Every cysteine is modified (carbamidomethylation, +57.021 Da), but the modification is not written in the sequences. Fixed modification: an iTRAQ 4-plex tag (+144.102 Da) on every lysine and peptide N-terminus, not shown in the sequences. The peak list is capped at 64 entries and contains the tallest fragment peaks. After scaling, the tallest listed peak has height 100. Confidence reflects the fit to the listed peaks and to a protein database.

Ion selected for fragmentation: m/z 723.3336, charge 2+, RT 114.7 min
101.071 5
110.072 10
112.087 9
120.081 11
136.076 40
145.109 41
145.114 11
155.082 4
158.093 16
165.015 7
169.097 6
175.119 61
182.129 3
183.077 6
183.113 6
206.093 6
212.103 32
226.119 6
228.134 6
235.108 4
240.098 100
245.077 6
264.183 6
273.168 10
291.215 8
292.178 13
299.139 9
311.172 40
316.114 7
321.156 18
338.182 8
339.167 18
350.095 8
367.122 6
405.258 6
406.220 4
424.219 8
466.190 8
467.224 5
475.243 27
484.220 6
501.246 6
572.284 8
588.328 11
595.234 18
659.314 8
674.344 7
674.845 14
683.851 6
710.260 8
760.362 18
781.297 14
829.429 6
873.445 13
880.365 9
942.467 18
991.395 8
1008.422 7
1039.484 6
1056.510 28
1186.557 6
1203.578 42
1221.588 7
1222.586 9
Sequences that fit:
1. FNS[+79.9663]ITSAYYR, probability 99%
Elemental formula: C60[13C]3H93N15[15N]O21P; Calculated mass: 1444.6510 Da; Matched intensity: 43%; Cleavages seen: 9 of 9; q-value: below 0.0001; From protein: Ras-related protein Rab-12 (Rab12, P35283); Residues: 103-112; Taxon: Mus musculus; Order not fixed by the main ion series: none
Peak assignments:
- y1, 175.12
- tag ion, 145.11
- Y immonium, 136.08
- y9-98, 1056.51
- b3-98, 475.24
- y6, 760.36
- y8-98, 942.47
- y2-17, 321.16
- y1-17, 158.09
- b1, 292.18
- y7, 873.45
- b4-98, 588.33
- F immonium, 120.08
- R-17 immonium, 112.09
- y4, 572.28
- y5, 659.31
- y2, 338.18
- precursor-98^2, 674.34
- a1, 264.18
- y3-17, 484.22
- y3, 501.25
- b2, 406.22

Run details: This one is from Mus musculus. Urea/thiourea lysis, reduction/alkylation, trypsin digestion, 4-plex iTRAQ labelling, phosphopeptide enrichment into single, multi and non-phosphorylated pools, offline HILIC fractionation (10 fractions), DDA on Q Exactive Plus. Sample details: material: primary astrocytes; extract: singly phosphorylated peptides; fraction: 2. Digestion protease: trypsin.